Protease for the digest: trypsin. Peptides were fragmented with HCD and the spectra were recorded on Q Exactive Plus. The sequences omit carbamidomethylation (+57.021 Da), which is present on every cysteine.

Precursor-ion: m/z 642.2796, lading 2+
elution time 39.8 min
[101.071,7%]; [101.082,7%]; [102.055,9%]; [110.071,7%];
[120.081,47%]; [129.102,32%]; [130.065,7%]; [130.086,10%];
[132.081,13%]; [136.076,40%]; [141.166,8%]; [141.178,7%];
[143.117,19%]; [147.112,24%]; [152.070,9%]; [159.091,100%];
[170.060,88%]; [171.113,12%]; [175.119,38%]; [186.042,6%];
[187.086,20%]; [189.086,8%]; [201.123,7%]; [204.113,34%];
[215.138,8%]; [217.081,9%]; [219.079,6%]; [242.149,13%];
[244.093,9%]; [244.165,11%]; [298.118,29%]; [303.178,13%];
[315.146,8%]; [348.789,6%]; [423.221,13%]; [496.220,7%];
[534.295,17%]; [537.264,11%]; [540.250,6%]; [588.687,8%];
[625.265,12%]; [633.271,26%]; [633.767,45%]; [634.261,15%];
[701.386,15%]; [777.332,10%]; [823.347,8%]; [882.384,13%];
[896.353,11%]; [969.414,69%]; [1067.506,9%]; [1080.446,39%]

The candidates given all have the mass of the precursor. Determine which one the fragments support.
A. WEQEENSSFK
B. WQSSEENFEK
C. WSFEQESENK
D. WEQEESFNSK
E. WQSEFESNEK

The peptide is WQSSEENFEK (B). Matched b and y fragment ions: 1 for A, 6 for B, 1 for C, 1 for D and 4 for E.

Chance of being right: 99%
Fragment matches: 147.112 y1, 423.221 y3, 537.264 y4, 882.384 y7, 969.414 y8, 315.146 b2, 129.102 y1-H2O, 130.086 y1-NH3, 777.332 y6-H2O, 1080.446 y9-NH3, 298.118 b2-NH3, 633.271 p-H2O++, 633.767 p-NH3++, 189.086 internal-SE-CO, 217.081 internal-SE, 244.093 internal-EN, 101.071 imm Q, 102.055 imm E, 120.081 imm F, 159.091 imm W